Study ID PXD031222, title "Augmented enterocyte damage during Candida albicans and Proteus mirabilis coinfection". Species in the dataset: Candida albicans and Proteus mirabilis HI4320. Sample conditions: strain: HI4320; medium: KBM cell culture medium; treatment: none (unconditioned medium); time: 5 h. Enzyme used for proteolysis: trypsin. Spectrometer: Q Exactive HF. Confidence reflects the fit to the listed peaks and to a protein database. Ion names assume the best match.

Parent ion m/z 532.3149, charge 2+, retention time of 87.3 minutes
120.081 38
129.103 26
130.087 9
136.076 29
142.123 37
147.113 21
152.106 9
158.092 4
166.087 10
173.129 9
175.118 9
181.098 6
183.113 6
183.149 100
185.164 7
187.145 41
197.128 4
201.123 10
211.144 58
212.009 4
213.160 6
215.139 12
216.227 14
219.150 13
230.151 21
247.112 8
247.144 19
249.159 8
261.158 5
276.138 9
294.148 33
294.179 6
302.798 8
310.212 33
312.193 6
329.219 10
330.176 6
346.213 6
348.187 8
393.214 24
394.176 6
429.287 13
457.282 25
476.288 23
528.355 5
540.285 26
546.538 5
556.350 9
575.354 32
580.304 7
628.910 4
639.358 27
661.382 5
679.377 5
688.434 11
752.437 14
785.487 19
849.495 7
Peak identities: 147.113: y1 +K; 294.148: y2 +M[+15.9949]; 393.214: y3 +V; 540.285: y4 +F; 639.358: y5 +V; 752.437: y6 +L; 849.495: y7 +P; 215.139: b2 +IT; 312.193: b3 +P; 129.103: y1-H2O; 130.087: y1-NH3; 230.151: y2-CH4SO; 276.138: y2-H2O; 329.219: y3-CH4SO; 476.288: y4-CH4SO; 575.354: y5-CH4SO; 688.434: y6-CH4SO; 785.487: y7-CH4SO; 197.128: b2-H2O; 294.179: b3-H2O; 187.145: a2; 310.212: int PLV; 346.213: int VFV; 394.176: int FVM[+15.9949]; 457.282: int PLVF; 556.350: int PLVFV; 120.081: immonium F
Top candidate: ITPLVFVM[+15.9949]K [very high, 99%]
Modifications: oxidation on M8; Calculated mass: 1062.6147 Da; Backbone bonds with an ion: 7 of 8; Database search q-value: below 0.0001; Neutral mass: 1062.615 Da; Order taken from the database: I1-T2